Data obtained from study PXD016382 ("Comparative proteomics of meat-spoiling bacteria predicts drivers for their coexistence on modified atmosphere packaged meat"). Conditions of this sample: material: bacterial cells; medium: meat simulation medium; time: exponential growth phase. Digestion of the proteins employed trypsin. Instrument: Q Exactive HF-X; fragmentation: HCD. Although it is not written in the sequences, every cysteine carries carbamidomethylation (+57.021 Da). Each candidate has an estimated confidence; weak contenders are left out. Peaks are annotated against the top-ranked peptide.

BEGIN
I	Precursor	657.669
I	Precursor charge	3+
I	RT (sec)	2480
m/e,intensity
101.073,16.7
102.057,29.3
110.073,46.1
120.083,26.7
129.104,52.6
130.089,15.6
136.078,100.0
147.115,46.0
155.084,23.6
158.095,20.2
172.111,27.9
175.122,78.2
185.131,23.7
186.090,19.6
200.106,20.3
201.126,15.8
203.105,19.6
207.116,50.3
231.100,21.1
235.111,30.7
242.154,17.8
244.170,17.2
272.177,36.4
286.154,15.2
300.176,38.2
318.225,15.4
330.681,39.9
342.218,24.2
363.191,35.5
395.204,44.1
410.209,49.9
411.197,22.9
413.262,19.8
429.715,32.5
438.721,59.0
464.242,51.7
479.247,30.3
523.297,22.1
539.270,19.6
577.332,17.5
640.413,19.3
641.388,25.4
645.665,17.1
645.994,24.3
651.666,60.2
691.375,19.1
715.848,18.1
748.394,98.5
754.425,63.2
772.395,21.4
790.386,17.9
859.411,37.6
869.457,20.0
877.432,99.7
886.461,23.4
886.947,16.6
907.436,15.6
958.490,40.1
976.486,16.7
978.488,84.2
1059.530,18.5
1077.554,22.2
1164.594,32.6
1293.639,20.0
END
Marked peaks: y1+ +K = 147.115, y3+ +SE = 363.191, y4+ +T = 464.242, y5+ +L = 577.332, y6+ +N = 691.375, y7+ +G = 748.394, y8+ +E = 877.432, y9+ +T = 978.488, y10+ +V = 1077.554, y11+ +S = 1164.594, y12+ +E = 1293.639, y13++ +H = 715.848, y14++ +I = 772.395, y16++ +LD = 886.461, b2+ +QA = 200.106, y1-H2O+ = 129.104, y1-NH3+ = 130.089, b4-H2O+ = 410.209, b4-NH3+ = 411.197, b5-H2O+ = 523.297, b6-H2O++ = 330.681, b7-NH3+ = 790.386, b7-H2O++ = 395.204, b8-H2O++ = 438.721, b9-NH3+ = 976.486, b10-NH3++ = 539.270, a1+ = 101.073, a2+ = 172.111, precursor-H2O+++ = 651.666, int. AL = 185.131, int. VT = 201.126, int. TE-CO = 203.105, int. TE = 231.100, imm E = 102.057, imm H = 110.073
Sequences that fit:
* QALDIHESVTEGNLTSEK, probability 99%
Modifications: none | Chemical formula: C82H135N23O33 | Theoretical neutral mass: 1969.9593 Da | Neutral mass: 1969.985 Da | Order not shown by the fragments: Q1-A2, L3-D4, S16-E17